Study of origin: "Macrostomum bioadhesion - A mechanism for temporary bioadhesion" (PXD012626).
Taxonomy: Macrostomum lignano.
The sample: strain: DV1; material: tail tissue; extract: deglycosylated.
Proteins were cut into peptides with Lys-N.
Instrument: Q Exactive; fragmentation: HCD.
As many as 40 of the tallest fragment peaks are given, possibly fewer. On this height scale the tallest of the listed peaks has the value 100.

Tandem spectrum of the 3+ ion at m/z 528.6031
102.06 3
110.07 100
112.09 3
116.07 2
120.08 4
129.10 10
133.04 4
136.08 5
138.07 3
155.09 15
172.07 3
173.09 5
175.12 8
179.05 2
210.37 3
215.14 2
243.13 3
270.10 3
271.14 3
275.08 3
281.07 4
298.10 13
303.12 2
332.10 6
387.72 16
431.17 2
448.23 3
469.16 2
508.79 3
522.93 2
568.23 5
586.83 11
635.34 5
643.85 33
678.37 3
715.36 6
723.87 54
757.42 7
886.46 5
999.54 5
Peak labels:
ion	m/z
y1 +R	175.12
y3 +IC[Carbamidomethyl]	448.23
y6++ +GIR	387.72
y8++ +LE	508.79
y10++ +GV	586.83
y11++ +N	643.85
y12++ +C[Carbamidomethyl]	723.87
b2 +HC[Carbamidomethyl]	298.10
b4 +NG	469.16
b5 +V	568.23
y6-NH3	757.42
y7-NH3	886.46
y8-NH3	999.54
y11-NH3++	635.34
y12-NH3++	715.36
a2	270.10
precursor-NH3+++	522.93
internal NG	172.07
internal LE-CO	215.14
internal LE	243.13
internal NGV	271.14
internal C[Carbamidomethyl]N	275.08
internal C[Carbamidomethyl]NG	332.10
internal C[Carbamidomethyl]NGV	431.17
E immonium	102.06
H immonium	110.07
R-NH3 immonium	112.09
C(cam) immonium	133.04
Top hit: HC[Carbamidomethyl]NGVLEGIRIC[Carbamidomethyl]R [almost certain]
PTMs: carbamidomethylation on C2 and carbamidomethylation on C12
Formula: C64H110N24O19S2
Theoretical neutral mass: 1582.7820 Da
Cleavages seen: 8 of 12
Neutral mass: 1582.787 Da
Specificity: one end was not made by the enzyme
Residues whose order the peaks leave open: L6-E7, G8-R10, I11-C12